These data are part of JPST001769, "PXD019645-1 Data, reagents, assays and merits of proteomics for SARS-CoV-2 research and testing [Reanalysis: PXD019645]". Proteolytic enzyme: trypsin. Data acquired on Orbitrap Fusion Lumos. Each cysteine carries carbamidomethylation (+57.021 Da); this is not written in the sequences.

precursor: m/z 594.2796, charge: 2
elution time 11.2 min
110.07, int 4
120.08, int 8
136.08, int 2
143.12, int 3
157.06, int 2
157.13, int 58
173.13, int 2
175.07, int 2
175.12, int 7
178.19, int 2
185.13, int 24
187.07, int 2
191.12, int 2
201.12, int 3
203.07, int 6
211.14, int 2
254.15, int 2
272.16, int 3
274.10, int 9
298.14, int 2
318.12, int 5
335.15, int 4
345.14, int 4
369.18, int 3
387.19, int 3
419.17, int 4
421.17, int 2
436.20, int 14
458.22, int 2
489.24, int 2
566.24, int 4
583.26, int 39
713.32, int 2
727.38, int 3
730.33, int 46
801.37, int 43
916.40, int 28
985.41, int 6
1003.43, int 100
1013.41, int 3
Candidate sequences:
1. ALSDAFFTCR: 99%
Modified residues: only the fixed ones
Chemical formula: C52H78N14O16S
Monoisotopic mass: 1186.5441 Da
Precursor mass error: +0.5 ppm
Bonds covered: 8 of 9
Precursor neutral mass: 1186.545 Da
Stretches of unproven order: A1-L2
Annotation:
110.07, int 4 = none
120.08, int 8 = Imm-F
136.08, int 2 = none
143.12, int 3 = none
157.06, int 2 = none
157.13, int 58 = a2
173.13, int 2 = int(LS-CO)
175.07, int 2 = int(SD-CO)
175.12, int 7 = y1
178.19, int 2 = none
185.13, int 24 = b2
187.07, int 2 = int(DA)
191.12, int 2 = none
201.12, int 3 = int(LS)
203.07, int 6 = int(SD)
211.14, int 2 = none
254.15, int 2 = b3-H2O
272.16, int 3 = b3
274.10, int 9 = int(SDA)
298.14, int 2 = none
318.12, int 5 = y2-NH3
335.15, int 4 = y2
345.14, int 4 = none
369.18, int 3 = b4-H2O
387.19, int 3 = b4
419.17, int 4 = y3-NH3
421.17, int 2 = int(SDAF)
436.20, int 14 = y3
458.22, int 2 = b5
489.24, int 2 = none
566.24, int 4 = y4-NH3
583.26, int 39 = y4
713.32, int 2 = none
727.38, int 3 = none
730.33, int 46 = y5
801.37, int 43 = y6
916.40, int 28 = y7
985.41, int 6 = y8-H2O
1003.43, int 100 = y8
1013.41, int 3 = none